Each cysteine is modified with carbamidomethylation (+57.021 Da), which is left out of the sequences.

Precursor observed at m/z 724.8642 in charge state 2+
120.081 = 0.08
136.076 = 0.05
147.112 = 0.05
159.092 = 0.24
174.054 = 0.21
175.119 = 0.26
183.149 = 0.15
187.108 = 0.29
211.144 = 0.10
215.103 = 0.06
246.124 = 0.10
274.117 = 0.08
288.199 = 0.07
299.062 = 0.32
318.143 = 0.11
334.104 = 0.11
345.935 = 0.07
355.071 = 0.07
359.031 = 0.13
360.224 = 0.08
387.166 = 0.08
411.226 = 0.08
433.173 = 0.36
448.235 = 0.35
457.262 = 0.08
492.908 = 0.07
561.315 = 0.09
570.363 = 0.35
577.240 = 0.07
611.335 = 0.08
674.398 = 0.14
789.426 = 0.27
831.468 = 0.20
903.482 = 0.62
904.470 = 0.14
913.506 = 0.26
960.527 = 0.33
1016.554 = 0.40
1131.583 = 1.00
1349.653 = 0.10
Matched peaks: 175.119 (y(1) +R); 288.199 (y(2) +L); 448.235 (y(3) +C); 561.315 (y(4) +I); 674.398 (y(5) +L); 789.426 (y(6) +D); 903.482 (y(7) +N); 1016.554 (y(8) +I); 1131.583 (y(9) +D); 1349.653 (y(10) +W(diox)); 318.143 (b(2) +VW(diox)); 433.173 (b(3) +D); 334.104 (internal W(diox)D); 159.092 (Imm-W)
Candidate sequences:
1) VW(diox)DINDLICLR [90%]
Modifications: dioxidation on W2; Theoretical neutral mass: 1447.7129 Da; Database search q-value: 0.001; Protein match: Methylosome protein 50-like (LOC113504424, A0A7E5WP55); Location: 156-166; Observed mass: 1447.714 Da; Stretches of unproven order: none

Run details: The study covers Spodoptera frugiperda and Trichoplusia ni. Sample details: strain: High Five; material: cells; extract: tryptic peptides, high pH reversed-phase prefractionated; method: MaxQuant Andromeda peak list, HCD FTMS. Proteins were digested with trypsin. Note that fragments of known charge are reported as if singly charged.